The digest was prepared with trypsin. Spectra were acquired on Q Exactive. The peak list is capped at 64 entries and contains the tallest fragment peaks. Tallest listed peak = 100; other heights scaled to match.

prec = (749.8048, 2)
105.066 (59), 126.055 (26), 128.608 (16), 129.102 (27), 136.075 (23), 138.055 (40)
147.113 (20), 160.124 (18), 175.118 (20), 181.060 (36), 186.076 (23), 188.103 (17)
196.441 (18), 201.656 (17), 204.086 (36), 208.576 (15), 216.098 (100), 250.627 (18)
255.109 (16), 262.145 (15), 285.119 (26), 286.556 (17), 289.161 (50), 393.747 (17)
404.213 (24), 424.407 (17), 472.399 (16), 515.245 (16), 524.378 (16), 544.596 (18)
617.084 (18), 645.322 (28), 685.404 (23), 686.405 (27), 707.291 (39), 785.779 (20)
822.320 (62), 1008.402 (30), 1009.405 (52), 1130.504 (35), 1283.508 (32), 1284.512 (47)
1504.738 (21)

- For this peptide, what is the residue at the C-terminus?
  Arginine (R).

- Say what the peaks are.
  175.118: y1 +R | 289.161: y2 +N | 707.291: y6 | 822.320: y7 +D | 1008.402: y8 +W | 1283.508: y11 +SST | 216.098: b2 +SQ | 285.119: b3-H2O | 188.103: a2 | 1284.512: y11 isotope

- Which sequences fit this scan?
  SQSSTWDSSEDNR [0.99]

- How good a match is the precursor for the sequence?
  The expected m/z is 749.8057, making the error -1.2 ppm.